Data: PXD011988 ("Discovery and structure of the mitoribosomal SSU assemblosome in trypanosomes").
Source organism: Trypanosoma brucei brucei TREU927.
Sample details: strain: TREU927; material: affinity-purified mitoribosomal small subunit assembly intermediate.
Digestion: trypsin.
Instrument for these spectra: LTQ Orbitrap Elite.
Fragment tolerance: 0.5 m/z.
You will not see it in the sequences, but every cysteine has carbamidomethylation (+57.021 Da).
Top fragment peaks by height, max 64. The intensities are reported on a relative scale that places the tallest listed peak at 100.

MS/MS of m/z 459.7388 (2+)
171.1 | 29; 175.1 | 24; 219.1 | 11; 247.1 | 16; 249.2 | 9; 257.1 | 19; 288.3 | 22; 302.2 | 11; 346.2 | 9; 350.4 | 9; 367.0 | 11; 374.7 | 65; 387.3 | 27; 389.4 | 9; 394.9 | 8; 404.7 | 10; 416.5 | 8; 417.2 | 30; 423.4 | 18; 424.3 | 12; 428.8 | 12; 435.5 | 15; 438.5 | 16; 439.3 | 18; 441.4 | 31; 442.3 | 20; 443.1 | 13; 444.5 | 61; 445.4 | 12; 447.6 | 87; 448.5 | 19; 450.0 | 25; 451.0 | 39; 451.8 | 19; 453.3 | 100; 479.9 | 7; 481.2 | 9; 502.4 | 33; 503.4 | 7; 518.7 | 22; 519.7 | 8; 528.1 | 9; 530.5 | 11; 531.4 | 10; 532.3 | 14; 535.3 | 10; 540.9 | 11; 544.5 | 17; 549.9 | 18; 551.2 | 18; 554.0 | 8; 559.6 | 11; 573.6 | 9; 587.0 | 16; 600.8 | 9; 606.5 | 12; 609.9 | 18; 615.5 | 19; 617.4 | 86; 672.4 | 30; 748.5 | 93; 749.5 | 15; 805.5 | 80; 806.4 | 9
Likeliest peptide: LGMDDVLR
Probability correct: 99%
Close rivals: none in contention
Modifications: none
Elemental formula: C38H67N11O13S
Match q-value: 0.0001
Measured neutral mass: 917.463 Da
Order not fixed by the main ion series: none
Fragment ions:
171.1 | 29 <b2>; 175.1 | 24 <y1>; 219.1 | 11 <?>; 247.1 | 16 <?>; 249.2 | 9 <?>; 257.1 | 19 <?>; 288.3 | 22 <y2>; 302.2 | 11 <b3>; 346.2 | 9 <?>; 350.4 | 9 <?>; 367.0 | 11 <?>; 374.7 | 65 <y6(2+)>; 387.3 | 27 <y3>; 389.4 | 9 <?>; 394.9 | 8 <?>; 404.7 | 10 <?>; 416.5 | 8 <?>; 417.2 | 30 <b4>; 423.4 | 18 <?>; 424.3 | 12 <?>; 428.8 | 12 <?>; 435.5 | 15 <?>; 438.5 | 16 <?>; 439.3 | 18 <?>; 441.4 | 31 <?>; 442.3 | 20 <?>; 443.1 | 13 <?>; 444.5 | 61 <?>; 445.4 | 12 <?>; 447.6 | 87 <?>; 448.5 | 19 <?>; 450.0 | 25 <?>; 451.0 | 39 <precursor-H2O(2+)>; 451.8 | 19 <?>; 453.3 | 100 <?>; 479.9 | 7 <?>; 481.2 | 9 <?>; 502.4 | 33 <y4>; 503.4 | 7 <y4 isotope>; 518.7 | 22 <?>; 519.7 | 8 <?>; 528.1 | 9 <?>; 530.5 | 11 <?>; 531.4 | 10 <?>; 532.3 | 14 <b5>; 535.3 | 10 <?>; 540.9 | 11 <?>; 544.5 | 17 <?>; 549.9 | 18 <?>; 551.2 | 18 <?>; 554.0 | 8 <?>; 559.6 | 11 <?>; 573.6 | 9 <?>; 587.0 | 16 <?>; 600.8 | 9 <?>; 606.5 | 12 <?>; 609.9 | 18 <?>; 615.5 | 19 <?>; 617.4 | 86 <y5>; 672.4 | 30 <?>; 748.5 | 93 <y6>; 749.5 | 15 <y6 isotope>; 805.5 | 80 <y7>; 806.4 | 9 <y7 isotope>